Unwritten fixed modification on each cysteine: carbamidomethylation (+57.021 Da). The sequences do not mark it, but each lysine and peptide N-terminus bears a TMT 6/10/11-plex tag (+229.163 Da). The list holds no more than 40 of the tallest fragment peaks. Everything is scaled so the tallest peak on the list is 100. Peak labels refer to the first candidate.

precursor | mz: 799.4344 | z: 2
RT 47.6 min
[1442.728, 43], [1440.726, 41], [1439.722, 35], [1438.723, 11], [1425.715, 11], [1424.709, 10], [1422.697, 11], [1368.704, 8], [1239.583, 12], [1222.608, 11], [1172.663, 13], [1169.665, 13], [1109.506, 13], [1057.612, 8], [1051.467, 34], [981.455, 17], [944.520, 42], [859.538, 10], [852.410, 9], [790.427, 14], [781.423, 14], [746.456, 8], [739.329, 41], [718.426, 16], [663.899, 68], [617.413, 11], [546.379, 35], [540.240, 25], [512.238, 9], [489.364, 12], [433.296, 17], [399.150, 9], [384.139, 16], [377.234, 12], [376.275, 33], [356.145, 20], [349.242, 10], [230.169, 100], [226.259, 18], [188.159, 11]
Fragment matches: y1 +K at 376.275 | y2 +L at 489.364 | y3 +Q at 617.413 | y4 +E at 746.456 | y5 +I at 859.538 | b1 +F at 377.234 | b4 +SCD at 739.329 | b5 +I at 852.410 | b6 +E at 981.455 | b7 +Q at 1109.506 | b8 +L at 1222.608 | a1 at 349.242 | parent-H2O++ at 790.427 | cleaved tag at 230.169
Putative IDs:
1. FSCDIEQLK, probability 99%
Modified residues: only the fixed ones | Precursor error: -2.8 ppm | Intensity explained: 36% | Bond coverage: 6 of 8 | Protein's organism: Homo sapiens

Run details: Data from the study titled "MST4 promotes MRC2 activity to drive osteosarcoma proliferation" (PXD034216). The sample was obtained from Homo sapiens. Recorded for this sample: strain: SaOS-2; material: osteosarcoma cells; tmt mix: MST4 overexpression and empty vector control, three replicates each. Protease: trypsin. Instrument: Orbitrap Fusion; fragmentation: HCD.